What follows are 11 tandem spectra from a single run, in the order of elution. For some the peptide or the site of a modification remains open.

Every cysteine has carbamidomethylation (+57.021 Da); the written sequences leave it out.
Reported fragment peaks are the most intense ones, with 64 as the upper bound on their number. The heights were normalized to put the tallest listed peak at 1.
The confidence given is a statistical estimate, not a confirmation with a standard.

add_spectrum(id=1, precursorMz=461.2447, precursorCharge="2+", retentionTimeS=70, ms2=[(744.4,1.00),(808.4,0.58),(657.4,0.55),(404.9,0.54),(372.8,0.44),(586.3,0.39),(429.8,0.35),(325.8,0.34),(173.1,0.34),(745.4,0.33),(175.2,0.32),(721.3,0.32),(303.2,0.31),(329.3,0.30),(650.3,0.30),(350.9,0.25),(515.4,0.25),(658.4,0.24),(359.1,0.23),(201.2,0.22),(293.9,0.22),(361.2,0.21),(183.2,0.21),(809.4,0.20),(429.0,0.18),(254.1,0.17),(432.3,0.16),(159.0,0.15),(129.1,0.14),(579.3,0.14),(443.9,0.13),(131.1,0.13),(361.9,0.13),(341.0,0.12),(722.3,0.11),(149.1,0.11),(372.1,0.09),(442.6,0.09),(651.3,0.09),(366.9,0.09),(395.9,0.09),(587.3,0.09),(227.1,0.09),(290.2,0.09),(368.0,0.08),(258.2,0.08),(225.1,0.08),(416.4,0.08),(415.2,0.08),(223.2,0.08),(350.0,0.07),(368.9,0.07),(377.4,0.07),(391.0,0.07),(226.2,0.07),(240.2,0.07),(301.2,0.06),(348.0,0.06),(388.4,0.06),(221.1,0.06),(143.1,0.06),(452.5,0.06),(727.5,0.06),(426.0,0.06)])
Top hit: ISAAM[Oxidation]EKR
Confidence: very high
Matched peaks: 173.1 [a2]; 175.2 [y1]; 183.2 [b2-H2O]; 201.2 [b2]; 254.1 [b3-H2O]; 290.2 [y4(2+)]; 303.2 [y2]; 325.8 [y5(2+)]; 361.2 [y6(2+)]; 404.9 [y7(2+)]; 415.2 [y3-NH3]; 432.3 [y3]; 579.3 [y4]; 650.3 [y5]; 651.3 [y5+i]; 721.3 [y6]; 722.3 [y6+i]; 808.4 [y7]; 809.4 [y7+i]

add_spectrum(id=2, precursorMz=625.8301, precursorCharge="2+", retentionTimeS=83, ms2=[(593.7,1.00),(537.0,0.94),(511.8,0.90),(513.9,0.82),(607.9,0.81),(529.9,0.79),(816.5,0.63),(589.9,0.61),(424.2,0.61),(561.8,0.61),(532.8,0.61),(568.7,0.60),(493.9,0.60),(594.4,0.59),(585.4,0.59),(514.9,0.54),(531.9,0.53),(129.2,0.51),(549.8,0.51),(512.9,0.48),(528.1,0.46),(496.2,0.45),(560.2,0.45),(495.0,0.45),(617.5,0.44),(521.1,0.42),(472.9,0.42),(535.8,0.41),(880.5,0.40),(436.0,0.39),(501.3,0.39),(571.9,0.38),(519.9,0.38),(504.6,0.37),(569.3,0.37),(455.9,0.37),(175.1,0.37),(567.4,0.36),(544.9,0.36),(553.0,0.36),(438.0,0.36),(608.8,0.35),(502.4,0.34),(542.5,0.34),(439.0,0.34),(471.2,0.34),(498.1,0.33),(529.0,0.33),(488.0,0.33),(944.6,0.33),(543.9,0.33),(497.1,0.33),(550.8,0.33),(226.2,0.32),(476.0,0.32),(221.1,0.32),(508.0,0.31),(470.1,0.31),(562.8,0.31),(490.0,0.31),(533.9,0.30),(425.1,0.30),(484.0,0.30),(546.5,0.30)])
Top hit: none found

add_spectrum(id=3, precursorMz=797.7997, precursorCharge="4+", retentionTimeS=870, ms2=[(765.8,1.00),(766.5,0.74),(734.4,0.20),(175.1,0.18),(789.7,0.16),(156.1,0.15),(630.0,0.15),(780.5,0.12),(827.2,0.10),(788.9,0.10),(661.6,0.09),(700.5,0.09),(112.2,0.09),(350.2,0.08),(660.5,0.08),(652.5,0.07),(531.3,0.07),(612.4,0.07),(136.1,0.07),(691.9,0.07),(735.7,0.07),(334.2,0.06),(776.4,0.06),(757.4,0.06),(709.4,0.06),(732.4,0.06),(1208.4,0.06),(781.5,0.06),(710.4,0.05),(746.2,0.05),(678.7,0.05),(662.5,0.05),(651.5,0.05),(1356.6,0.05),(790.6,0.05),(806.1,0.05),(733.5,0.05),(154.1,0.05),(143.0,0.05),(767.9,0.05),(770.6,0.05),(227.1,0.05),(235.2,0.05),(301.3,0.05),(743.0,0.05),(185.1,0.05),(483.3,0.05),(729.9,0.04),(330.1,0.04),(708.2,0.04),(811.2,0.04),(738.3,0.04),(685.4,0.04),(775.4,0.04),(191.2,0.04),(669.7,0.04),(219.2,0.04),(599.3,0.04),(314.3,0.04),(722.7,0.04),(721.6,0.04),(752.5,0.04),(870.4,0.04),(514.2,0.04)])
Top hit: SM[Oxidation]DMTQPEGEHSAHEGMEGMDM[Oxidation]SHAESAH
Confidence: very low
Alternative assignments: SM[Oxidation]DMTQPEGEHSAHEGMEGM[Oxidation]DMSHAESAH, very low; SMDM[Oxidation]TQPEGEHSAHEGMEGMDM[Oxidation]SHAESAH, very low; SMDM[Oxidation]TQPEGEHSAHEGMEGM[Oxidation]DMSHAESAH, very low
Matched peaks for the leading candidate: 156.1 [y1]; 227.1 [y2]; 235.2 [b2]; 314.3 [y3]; 350.2 [b3]; 514.2 [y5]; 700.5 [b13-H2O(2+)]; 709.4 [b13(2+)]; 738.3 [y7]; 788.9 [y22-H2O(3+)]; 827.2 [y23(3+)]

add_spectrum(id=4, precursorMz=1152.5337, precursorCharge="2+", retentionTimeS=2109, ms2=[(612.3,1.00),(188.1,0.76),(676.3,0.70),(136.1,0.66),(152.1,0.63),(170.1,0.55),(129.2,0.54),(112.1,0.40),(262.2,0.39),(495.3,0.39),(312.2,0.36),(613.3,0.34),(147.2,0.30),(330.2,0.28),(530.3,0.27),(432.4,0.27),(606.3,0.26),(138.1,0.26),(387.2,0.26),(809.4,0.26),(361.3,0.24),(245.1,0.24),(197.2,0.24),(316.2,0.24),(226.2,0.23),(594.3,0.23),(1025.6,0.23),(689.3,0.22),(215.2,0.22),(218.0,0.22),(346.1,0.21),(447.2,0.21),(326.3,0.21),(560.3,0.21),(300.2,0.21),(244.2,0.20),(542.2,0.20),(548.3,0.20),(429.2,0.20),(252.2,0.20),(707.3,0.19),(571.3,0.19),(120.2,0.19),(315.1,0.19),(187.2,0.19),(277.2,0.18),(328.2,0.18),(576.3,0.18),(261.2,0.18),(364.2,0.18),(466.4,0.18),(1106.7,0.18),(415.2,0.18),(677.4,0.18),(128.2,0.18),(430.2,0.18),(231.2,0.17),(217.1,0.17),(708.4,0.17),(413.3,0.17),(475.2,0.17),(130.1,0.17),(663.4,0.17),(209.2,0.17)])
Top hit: ITESEFLWQHNQDPM[Oxidation]AVDK
Confidence: high
Matched peaks: 120.2 [immonium F]; 129.2 [y1-H2O]; 147.2 [y1]; 187.2 [a2]; 197.2 [b2-H2O]; 215.2 [b2]; 244.2 [y2-H2O]; 245.1 [y2-NH3]; 262.2 [y2]; 316.2 [a3]; 326.3 [b3-H2O]; 361.3 [y3]; 413.3 [b4-H2O]; 432.4 [y4]; 542.2 [b5-H2O]; 560.3 [b5]; 676.3 [y6]; 677.4 [y6+i]; 689.3 [b6-H2O]; 707.3 [b6]

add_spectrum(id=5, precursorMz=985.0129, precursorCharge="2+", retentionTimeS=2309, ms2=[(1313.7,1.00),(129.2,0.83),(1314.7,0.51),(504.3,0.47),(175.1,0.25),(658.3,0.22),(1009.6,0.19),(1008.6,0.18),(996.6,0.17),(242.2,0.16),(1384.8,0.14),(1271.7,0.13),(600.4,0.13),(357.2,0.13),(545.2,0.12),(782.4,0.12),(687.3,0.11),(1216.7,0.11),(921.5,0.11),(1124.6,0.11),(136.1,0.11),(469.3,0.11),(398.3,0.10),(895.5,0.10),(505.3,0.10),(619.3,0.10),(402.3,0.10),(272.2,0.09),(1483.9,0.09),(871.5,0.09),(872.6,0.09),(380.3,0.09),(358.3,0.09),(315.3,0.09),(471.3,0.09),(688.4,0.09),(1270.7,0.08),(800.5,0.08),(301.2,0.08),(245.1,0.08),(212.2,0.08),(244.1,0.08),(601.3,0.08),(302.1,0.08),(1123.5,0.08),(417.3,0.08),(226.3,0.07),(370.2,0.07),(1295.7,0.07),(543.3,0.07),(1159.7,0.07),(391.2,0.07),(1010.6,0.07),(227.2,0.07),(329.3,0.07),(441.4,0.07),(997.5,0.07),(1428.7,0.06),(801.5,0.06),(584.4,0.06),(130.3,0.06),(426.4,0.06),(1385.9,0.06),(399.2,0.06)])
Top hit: ATGASVVLFDHALSPAQER
Confidence: very high
Matched peaks: 175.1 [y1]; 212.2 [b3-H2O]; 301.2 [b4]; 370.2 [b5-H2O]; 469.3 [b6-H2O]; 600.4 [y5]; 687.3 [y6]; 782.4 [y7-H2O or y14-H2O(2+)]; 800.5 [y7]; 871.5 [y8]; 1008.6 [y9]; 1123.5 [y10]; 1270.7 [y11]

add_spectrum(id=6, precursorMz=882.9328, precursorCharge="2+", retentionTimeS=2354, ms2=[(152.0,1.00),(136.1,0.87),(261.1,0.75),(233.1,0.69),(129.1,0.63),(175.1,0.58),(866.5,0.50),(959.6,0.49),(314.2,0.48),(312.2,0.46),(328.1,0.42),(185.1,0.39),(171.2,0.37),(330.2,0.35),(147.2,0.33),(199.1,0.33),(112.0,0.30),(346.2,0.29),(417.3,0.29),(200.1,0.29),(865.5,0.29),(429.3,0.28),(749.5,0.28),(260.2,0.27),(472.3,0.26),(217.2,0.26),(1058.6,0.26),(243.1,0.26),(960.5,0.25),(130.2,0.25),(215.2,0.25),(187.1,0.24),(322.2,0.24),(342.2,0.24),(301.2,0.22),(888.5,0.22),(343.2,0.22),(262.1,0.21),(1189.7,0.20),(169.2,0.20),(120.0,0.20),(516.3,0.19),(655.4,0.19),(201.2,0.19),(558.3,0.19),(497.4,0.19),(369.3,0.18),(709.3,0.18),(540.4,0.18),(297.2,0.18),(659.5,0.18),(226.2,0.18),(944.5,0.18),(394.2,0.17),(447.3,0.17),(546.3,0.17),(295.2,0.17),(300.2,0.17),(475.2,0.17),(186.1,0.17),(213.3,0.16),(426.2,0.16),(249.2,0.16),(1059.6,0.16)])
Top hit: EMVSEMVANDLEAAKK
Confidence: very high
Matched peaks: 129.1 [y1-H2O]; 147.2 [y1]; 233.1 [a2]; 243.1 [b2-H2O]; 261.1 [b2]; 342.2 [b3-H2O]; 346.2 [y3]; 417.3 [y4]; 429.3 [b4-H2O]; 447.3 [b4]; 546.3 [y5]; 558.3 [b5-H2O]; 659.5 [y6]; 888.5 [y8]; 959.6 [y9]; 960.5 [y9+i]; 1058.6 [y10]; 1059.6 [y10+i]; 1189.7 [y11]

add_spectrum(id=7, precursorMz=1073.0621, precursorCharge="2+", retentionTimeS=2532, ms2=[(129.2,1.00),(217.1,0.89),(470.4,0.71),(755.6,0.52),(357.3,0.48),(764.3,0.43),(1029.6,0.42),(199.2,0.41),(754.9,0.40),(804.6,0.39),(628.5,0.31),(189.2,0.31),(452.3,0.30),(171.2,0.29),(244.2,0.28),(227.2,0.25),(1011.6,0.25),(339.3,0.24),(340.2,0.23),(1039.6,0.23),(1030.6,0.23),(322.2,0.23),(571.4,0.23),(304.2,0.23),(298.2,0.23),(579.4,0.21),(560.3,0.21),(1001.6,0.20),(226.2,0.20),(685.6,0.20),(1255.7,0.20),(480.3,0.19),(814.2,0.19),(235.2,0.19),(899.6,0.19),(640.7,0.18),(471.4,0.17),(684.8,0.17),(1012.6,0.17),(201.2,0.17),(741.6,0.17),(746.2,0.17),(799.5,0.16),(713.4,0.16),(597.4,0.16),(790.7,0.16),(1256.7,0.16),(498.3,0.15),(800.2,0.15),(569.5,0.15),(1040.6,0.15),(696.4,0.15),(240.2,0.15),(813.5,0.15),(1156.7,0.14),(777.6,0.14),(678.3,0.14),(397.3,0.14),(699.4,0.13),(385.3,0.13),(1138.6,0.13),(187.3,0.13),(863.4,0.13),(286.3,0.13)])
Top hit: LDKITSFSHPEIGTVVVSES
Confidence: very high
Matched peaks: 201.2 [a2]; 217.1 [y2-H2O]; 235.2 [y2]; 304.2 [y3-H2O]; 322.2 [y3]; 339.3 [b3-H2O]; 357.3 [b3]; 452.3 [b4-H2O]; 470.4 [b4]; 471.4 [b4+i]; 571.4 [b5]; 628.5 [b11(2+)]; 764.3 [b14(2+)]; 777.6 [y8 or a7]; 1001.6 [a9]; 1011.6 [b9-H2O]; 1029.6 [b9]; 1030.6 [b9+i]; 1255.7 [b11]; 1256.7 [b11+i]

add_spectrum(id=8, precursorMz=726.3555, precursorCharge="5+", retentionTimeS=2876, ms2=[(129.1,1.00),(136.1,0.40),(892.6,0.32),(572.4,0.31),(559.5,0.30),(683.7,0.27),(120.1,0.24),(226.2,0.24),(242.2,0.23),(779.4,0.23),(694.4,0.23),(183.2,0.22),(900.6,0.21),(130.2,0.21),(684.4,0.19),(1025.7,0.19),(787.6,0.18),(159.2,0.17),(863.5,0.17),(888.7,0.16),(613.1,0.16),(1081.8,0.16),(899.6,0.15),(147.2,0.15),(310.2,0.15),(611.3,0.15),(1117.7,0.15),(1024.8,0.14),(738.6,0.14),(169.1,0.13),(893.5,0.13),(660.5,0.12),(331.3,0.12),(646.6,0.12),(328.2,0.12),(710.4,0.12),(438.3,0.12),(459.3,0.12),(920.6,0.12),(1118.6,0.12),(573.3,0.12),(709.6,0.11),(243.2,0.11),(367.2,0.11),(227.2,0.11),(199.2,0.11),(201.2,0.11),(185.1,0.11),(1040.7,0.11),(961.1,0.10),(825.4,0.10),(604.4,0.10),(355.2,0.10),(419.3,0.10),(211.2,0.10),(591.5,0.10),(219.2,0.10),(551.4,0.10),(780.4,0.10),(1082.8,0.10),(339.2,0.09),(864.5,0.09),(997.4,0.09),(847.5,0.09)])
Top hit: IIAVGHQHHLNVVGWNPGPALSVSM[Oxidation]GDMPDDGYK
Confidence: high
Matched peaks: 129.1 [y1-H2O]; 136.1 [immonium Y]; 147.2 [y1]; 159.2 [immonium W]; 199.2 [a2 or b4(2+)]; 310.2 [y2]; 367.2 [y3]; 591.5 [b6]; 660.5 [b12(2+)]; 694.4 [y6]; 738.6 [b14(2+)]; 825.4 [y7]; 888.7 [b16(2+)]; 997.4 [y9]

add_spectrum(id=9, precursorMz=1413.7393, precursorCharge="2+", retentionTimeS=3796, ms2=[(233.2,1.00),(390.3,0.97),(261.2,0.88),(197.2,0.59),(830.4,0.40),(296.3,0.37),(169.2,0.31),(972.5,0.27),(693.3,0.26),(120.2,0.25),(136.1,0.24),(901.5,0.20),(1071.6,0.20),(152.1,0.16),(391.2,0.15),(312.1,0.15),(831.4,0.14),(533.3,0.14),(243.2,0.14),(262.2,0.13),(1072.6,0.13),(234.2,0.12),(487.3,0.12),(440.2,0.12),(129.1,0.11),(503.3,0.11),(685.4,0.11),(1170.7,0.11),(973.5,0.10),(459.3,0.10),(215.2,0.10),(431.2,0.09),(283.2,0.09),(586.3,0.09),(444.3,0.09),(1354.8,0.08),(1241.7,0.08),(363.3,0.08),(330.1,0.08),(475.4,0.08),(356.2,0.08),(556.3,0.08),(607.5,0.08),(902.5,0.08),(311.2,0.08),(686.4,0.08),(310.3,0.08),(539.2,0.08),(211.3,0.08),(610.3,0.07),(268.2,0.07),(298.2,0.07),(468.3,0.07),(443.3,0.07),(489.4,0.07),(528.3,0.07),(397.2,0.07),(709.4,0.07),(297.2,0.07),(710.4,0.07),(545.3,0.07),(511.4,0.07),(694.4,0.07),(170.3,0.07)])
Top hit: FIEIPVVYGGAGGPDLAVVAAHCGLSEK
Confidence: high
Matched peaks: 129.1 [y1-H2O]; 136.1 [immonium Y]; 233.2 [a2]; 243.2 [b2-H2O]; 261.2 [b2]; 363.3 [y3]; 390.3 [b3]; 391.2 [b3+i]; 459.3 [y4-NH3]; 475.4 [a4]; 503.3 [b4]; 533.3 [y5]; 693.3 [y6]; 694.4 [y6+i]; 830.4 [y7]; 831.4 [y7+i]; 901.5 [y8]; 902.5 [y8+i]; 972.5 [y9]; 973.5 [y9+i]; 1071.6 [y10]; 1072.6 [y10+i]; 1170.7 [y11]; 1241.7 [y12]; 1354.8 [y13]

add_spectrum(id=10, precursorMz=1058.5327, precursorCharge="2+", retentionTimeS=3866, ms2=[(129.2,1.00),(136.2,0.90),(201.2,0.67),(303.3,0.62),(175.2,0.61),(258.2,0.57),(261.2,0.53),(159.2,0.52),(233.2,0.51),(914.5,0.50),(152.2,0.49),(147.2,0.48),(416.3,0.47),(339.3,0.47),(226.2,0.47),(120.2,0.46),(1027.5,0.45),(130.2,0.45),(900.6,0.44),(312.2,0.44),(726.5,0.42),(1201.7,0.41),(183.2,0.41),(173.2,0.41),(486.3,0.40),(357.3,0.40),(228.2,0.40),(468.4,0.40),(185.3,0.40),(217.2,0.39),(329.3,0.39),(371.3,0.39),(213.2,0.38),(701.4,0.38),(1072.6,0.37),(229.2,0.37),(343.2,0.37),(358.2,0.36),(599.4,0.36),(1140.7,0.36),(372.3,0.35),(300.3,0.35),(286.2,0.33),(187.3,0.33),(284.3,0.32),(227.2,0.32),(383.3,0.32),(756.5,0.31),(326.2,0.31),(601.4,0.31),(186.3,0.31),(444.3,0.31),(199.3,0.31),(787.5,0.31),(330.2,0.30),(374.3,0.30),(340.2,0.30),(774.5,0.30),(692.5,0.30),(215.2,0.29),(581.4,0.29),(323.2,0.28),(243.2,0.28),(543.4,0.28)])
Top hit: EVQELVDVLLSTPNM[Oxidation]EQR
Confidence: high
Matched peaks: 175.2 [y1]; 201.2 [a2]; 303.3 [y2]; 329.3 [a3]; 339.3 [b3-H2O]; 357.3 [b3]; 468.4 [b4-H2O]; 486.3 [b4]; 581.4 [b5-H2O]; 599.4 [b5]

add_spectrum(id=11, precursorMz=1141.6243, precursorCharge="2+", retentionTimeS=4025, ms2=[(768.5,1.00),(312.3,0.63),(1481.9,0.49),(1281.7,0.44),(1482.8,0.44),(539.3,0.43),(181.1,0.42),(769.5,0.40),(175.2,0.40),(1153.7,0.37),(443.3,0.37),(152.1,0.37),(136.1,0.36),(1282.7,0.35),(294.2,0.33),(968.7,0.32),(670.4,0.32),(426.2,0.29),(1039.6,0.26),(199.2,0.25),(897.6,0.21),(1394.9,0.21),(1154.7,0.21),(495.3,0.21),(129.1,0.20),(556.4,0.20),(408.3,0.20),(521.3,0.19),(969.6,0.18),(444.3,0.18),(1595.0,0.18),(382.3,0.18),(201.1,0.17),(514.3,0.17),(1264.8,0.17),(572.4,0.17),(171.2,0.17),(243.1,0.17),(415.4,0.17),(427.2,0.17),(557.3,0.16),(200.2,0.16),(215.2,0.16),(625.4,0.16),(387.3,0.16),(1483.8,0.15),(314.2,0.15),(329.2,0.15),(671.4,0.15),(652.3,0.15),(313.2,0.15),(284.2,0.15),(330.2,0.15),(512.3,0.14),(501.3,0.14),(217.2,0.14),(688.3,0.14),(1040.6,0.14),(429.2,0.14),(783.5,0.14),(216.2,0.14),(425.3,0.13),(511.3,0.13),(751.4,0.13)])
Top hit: SGTPTLMISIQNAAEPVANLVR
Confidence: high
Matched peaks: 175.2 [y1]; 387.3 [y3]; 426.2 [b5-H2O]; 444.3 [b5]; 501.3 [y4]; 539.3 [b6-H2O]; 557.3 [b6]; 572.4 [y5]; 670.4 [b7-H2O]; 688.3 [b7]; 751.4 [y7-NH3]; 768.5 [y7]; 769.5 [y7+i]; 783.5 [b8-H2O]; 897.6 [y8]; 968.7 [y9]; 969.6 [y9+i]; 1039.6 [y10]; 1040.6 [y10+i]; 1153.7 [y11]; 1154.7 [y11+i]; 1264.8 [y12-NH3]; 1281.7 [y12]; 1282.7 [y12+i]; 1394.9 [y13]; 1481.9 [y14]; 1482.8 [y14+i]; 1595.0 [y15]

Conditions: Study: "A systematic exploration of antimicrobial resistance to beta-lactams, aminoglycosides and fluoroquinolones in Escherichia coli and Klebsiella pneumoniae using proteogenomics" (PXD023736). Sample source (organism): Escherichia coli. Recorded for this sample: material: cell pellet; medium: Mueller-Hinton II broth; time: overnight culture. Digestion of the proteins employed trypsin. The fragmentation method was HCD, and the measurements were made on Orbitrap Fusion Lumos. Fragments were measured at unit resolution, so match them within 0.5 m/z.